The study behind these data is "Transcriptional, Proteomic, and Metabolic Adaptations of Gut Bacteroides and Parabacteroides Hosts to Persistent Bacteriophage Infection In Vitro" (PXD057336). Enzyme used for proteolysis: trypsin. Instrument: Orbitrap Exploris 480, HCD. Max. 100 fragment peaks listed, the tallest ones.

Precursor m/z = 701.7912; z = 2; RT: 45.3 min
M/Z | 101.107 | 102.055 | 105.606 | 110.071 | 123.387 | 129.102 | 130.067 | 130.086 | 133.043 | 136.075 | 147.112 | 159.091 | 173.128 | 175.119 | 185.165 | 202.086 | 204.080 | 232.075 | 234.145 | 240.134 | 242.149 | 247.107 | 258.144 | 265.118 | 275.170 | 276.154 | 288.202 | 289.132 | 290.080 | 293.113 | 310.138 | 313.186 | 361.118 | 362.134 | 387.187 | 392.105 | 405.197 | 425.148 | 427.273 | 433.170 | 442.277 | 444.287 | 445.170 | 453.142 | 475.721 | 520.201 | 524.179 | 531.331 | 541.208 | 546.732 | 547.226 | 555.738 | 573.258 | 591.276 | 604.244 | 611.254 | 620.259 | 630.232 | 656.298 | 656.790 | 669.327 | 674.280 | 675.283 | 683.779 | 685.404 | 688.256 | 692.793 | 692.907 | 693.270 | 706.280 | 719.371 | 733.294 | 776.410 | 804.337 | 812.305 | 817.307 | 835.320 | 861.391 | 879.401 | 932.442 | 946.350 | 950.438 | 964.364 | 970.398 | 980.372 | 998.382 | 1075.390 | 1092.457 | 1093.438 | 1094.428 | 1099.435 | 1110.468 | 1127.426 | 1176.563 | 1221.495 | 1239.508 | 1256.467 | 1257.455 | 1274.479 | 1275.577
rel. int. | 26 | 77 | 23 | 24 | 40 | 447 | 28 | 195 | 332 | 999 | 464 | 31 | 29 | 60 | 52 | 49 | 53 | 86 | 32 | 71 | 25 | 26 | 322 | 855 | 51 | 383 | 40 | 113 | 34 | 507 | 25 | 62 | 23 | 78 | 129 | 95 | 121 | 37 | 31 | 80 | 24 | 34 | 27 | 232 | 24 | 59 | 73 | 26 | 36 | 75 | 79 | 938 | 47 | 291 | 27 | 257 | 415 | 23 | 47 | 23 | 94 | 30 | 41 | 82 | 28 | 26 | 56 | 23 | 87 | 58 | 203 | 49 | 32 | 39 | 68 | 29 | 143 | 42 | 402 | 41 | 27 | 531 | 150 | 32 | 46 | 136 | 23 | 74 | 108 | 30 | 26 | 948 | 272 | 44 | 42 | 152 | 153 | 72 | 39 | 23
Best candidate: YEC[Carbamidomethyl]AC[Carbamidomethyl]KWEEK (0.99)
Molecular formula: C60H87N15O20S2
Mass error: -1.1 ppm
Bond coverage: 9 of 9
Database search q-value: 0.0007
Cleavage: one end was not made by the enzyme
Assigned peaks: 147.112 is y1+, 276.154 is y2+, 405.197 is y3+, 591.276 is y4+, 719.371 is y5+, 879.401 is y6+, 950.438 is y7+, 475.721 is y7++, 1110.468 is y8+, 555.738 is y8++, 1239.508 is y9+, 620.259 is y9++, 293.113 is b2+, 453.142 is b3+, 524.179 is b4+, 812.305 is b6+, 998.382 is b7+, 1127.426 is b8+, 1256.467 is b9+, 129.102 is y1-H2O+, 130.086 is y1-NH3+, 258.144 is y2-H2O+, 387.187 is y3-H2O+, 861.391 is y6-H2O+, 1092.457 is y8-H2O+, 1093.438 is y8-NH3+, 546.732 is y8-H2O++, 547.226 is y8-NH3++, 1221.495 is y9-H2O+, 611.254 is y9-H2O++, 980.372 is b7-H2O+, 265.118 is a2+, 425.148 is a3+, 1099.435 is a8+, 204.080 is int(C[Carbamidomethyl]A-CO), 232.075 is int(C[Carbamidomethyl]A), 289.132 is int(C[Carbamidomethyl]K), 290.080 is int(EC[Carbamidomethyl]), 361.118 is int(EC[Carbamidomethyl]A), 392.105 is int(C[Carbamidomethyl]AC[Carbamidomethyl]), 445.170 is int(WEE), 520.201 is int(C[Carbamidomethyl]AC[Carbamidomethyl]K), 101.107 is imm. K, 102.055 is imm. E, 133.043 is imm. C(cam), 136.075 is imm. Y, 159.091 is imm. W